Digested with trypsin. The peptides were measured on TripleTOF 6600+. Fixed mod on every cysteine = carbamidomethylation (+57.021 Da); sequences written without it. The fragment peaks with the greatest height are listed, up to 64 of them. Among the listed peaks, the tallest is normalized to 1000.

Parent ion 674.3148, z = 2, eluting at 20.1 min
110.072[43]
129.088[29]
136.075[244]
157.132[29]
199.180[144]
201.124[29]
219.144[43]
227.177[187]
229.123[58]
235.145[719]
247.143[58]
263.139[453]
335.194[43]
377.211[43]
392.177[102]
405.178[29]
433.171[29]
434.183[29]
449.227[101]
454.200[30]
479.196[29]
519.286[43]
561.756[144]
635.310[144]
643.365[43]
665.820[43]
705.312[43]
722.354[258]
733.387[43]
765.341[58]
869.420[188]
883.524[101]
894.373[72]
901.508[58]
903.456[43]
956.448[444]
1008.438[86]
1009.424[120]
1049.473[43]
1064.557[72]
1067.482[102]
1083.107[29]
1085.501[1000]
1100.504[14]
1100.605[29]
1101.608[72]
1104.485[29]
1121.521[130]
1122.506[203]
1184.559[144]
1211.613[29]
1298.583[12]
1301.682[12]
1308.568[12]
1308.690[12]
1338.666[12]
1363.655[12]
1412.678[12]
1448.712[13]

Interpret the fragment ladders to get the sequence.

The precursor ion (m/z 674.3148, charge 2+) has a neutral mass of 1346.615 Da.

y ions: C-terminus first, starting mass water plus a proton (19.018):
y ion 335.194: +316.176 = a stretch that the mass alone does not identify
y ion 449.227: +114.033 = N
y ion 635.310: +186.083 = W
y ion 722.354: +87.044 = S
y ion 869.420: +147.066 = F
y ion 956.448: +87.028 = S
y ion 1085.501: +129.053 = E
y ion 1184.559: +99.058 = V
Mass difference, last y ion to MH+: 163.06 = Y

b series, read from the N-terminus, beginning at a proton (1.007):
b2 263.139: +262.132 = possibly V + Y (order not shown)
b3 392.177: +129.038 = E

Reading, N- to C-terminus: YVESFSWN(316.176 Da) (unresolved stretches are given as masses).

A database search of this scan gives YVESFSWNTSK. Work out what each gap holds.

316.176 Da is TSK, whose residues add up to 316.175.
Whole peptide: calculated 1346.614 Da, measured 1346.615.

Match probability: 0.99
Assigned peaks:
| m/z | ion |
|---|---|
| 136.075 | immonium Y |
| 235.145 | a2 |
| 263.139 | b2 |
| 335.194 | y3 |
| 392.177 | b3 |
| 449.227 | y4 |
| 635.310 | y5 |
| 705.312 | y6-NH3 |
| 722.354 | y6 |
| 869.420 | y7 |
| 956.448 | y8 |
| 1067.482 | y9-H2O |
| 1085.501 | y9 |
| 1184.559 | y10 |